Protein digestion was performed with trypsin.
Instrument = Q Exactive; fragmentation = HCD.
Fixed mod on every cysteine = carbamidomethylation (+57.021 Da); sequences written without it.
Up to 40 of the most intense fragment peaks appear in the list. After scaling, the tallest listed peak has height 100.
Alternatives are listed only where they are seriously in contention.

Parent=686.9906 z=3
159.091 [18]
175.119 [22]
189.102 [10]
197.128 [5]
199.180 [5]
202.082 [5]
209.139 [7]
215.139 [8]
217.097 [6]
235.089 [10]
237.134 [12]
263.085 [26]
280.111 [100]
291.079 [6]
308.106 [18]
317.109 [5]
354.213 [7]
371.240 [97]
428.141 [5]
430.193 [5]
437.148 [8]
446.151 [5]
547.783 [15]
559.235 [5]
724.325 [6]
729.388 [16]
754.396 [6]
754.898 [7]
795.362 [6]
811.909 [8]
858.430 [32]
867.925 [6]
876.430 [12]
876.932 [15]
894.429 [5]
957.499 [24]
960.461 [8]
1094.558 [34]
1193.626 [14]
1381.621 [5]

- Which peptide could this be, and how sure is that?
  CFEDSNIVHVEGSVDPVR (99%)

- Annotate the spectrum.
  y1 (175.119); y3 (371.240); y7 (729.388); y8 (858.430); y9 (957.499); y10 (1094.558); y10^2+ (547.783); y11 (1193.626); y14^2+ (754.396); y15^2+ (811.909); y16^2+ (876.430); b2 (308.106); b3 (437.148); y3-NH3 (354.213); y16-NH3^2+ (867.925); a2 (280.111); internal-PV (197.128); internal-SN (202.082); internal-VH-CO (209.139); internal-VH (237.134); internal-DSN (317.109); internal-DSNI (430.193); internal-EDSN (446.151); y14^2+ 13C (754.898); y16^2+ 13C (876.932)